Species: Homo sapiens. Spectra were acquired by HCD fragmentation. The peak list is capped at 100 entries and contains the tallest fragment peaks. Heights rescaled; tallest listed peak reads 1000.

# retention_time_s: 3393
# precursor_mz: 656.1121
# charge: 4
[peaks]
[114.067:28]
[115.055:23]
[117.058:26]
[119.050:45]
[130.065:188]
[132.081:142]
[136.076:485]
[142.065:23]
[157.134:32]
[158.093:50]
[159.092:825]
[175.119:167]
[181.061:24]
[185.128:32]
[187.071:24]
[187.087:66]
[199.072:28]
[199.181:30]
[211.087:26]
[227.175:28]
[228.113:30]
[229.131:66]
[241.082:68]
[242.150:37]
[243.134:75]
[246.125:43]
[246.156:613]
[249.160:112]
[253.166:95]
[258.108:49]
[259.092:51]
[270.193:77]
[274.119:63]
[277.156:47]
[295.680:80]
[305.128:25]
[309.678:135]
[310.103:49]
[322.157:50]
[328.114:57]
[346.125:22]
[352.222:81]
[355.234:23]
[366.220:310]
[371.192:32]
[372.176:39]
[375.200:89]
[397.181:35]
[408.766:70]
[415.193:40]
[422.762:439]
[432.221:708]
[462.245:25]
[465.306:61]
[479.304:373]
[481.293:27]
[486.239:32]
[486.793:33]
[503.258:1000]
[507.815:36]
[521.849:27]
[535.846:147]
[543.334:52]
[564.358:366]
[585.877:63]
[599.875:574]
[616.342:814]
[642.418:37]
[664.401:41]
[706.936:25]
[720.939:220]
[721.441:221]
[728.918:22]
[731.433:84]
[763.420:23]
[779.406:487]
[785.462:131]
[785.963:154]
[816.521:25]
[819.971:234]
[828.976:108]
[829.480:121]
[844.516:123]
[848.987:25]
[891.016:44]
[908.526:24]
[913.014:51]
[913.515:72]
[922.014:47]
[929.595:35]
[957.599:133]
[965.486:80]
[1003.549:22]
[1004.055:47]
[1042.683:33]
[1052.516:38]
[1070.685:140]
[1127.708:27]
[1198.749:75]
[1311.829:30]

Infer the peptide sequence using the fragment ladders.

At charge 4+, a precursor m/z of 656.1121 gives a neutral mass of 2620.419 Da.

Stepping through the y ions from the C-terminus, beginning from water plus a proton (19.018):
y1 175.119: +156.101 = R
y2 246.156: +71.037 = A
y3 375.200: +129.044 = E
y4 432.221: +57.021 = G
y5 503.258: +71.037 = A
y6 616.342: +113.084 = L/I
y7 779.406: +163.064 = Y
y8 965.486: +186.080 = W
y9 1052.516: +87.030 = S
Intact peptide (MH+) less the final y ion: 1568.91 = an open gap

b series (read from the N-terminus; start 1.007, a proton):
b2 270.193: +269.186 = possibly L/I + R
b? 481.293: +211.100 = possibly N + P
b? 731.433: +250.140 = possibly H + L/I
b? 844.516: +113.083 = L/I
b? 957.599: +113.083 = L/I
b? 1070.685: +113.086 = L/I
b? 1127.708: +57.023 = G
b? 1198.749: +71.041 = A
b? 1311.829: +113.080 = L/I

Joining the ladders at b 1311.829 and y 1052.516: 258.09 = maybe E + E

Partial sequence: {269.186}{211.100}{250.140}LLLGAL{258.09}SWYLAGEAR. Each L may be isoleucine.

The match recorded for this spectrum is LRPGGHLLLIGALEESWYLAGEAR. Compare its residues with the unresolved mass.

- LR: calculated 269.185, observed 269.186
- PGG: calculated 211.096, observed 211.100
- HL: calculated 250.143, observed 250.140
- EE: calculated 258.085, observed 258.09
Calculated mass 2620.413 Da; observed 2620.419 Da.

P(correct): 0.99
Marked peaks:
136.076 → Imm-Y
157.134 → int AL-CO
158.093 → y1-NH3
159.092 → Imm-W
175.119 → y1
185.128 → int AL
187.071 → int GE
199.181 → int LL-CO
227.175 → int LL
229.131 → y2-NH3
241.082 → int EE-H2O
242.150 → int IGA
243.134 → int LE
246.125 → int SW-CO
246.156 → y2
249.160 → int YL-CO
253.166 → b2-NH3
258.108 → int AGE
259.092 → int EE
270.193 → b2
274.119 → int SW
277.156 → int YL
309.678 → b6(2+)
328.114 → int EES-H2O
346.125 → int EES
355.234 → int LIGA
366.220 → b7(2+)
371.192 → int GALE
372.176 → int LEE
375.200 → y3
415.193 → y4-NH3
422.762 → b8(2+)
432.221 → y4
462.245 → int PGGHL
479.304 → b9(2+)
481.293 → b5
503.258 → y5
535.846 → b10(2+)
564.358 → b11(2+)
599.875 → b12(2+)
616.342 → y6
720.939 → b14(2+)
721.441 → b14(2+) isotope
731.433 → b7
779.406 → y7
785.462 → b15(2+)
785.963 → b15(2+) isotope
816.521 → a8
819.971 → b16-H2O(2+)
828.976 → b16(2+)
829.480 → b16(2+) isotope
844.516 → b8
913.014 → b17-H2O(2+)
913.515 → b17-H2O(2+) isotope
922.014 → b17(2+)
957.599 → b9
965.486 → y8
1003.549 → b18(2+)
1004.055 → b18(2+) isotope
1042.683 → a10
1052.516 → y9
1070.685 → b10
1127.708 → b11
1198.749 → b12
1311.829 → b13